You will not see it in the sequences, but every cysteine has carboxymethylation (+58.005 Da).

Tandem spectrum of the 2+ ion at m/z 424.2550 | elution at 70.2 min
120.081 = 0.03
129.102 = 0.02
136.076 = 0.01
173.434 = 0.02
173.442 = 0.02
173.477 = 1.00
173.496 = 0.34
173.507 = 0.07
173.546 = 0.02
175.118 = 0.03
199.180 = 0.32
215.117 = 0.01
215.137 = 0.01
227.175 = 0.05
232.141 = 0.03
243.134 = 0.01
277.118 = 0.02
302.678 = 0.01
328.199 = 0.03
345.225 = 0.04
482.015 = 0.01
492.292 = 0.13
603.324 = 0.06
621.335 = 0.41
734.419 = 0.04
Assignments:
y1 +R	175.118
y2 +G	232.141
y3 +L	345.225
y4 +F	492.292
y5 +E	621.335
y6 +I	734.419
b2 +LI	227.175
y2-NH3	215.117
y3-NH3	328.199
y5-H2O	603.324
a2	199.180
IE-CO internal	215.137
IE internal	243.134
EF internal	277.118
immonium F	120.081
Match: LIEFLGR
Confidence: very strong, 99%
Modified residues: none | Elemental formula: C40H66N10O10 | Calculated monoisotopic mass: 846.4963 Da | Mass error: -1.1 ppm | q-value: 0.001 | Residues whose order the peaks leave open: none

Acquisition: Organism(s): Sus scrofa. Experimental condition: material: vocal fold; treatment: native (not decellularized). The digesting enzyme was trypsin. The instrument was Orbitrap Fusion.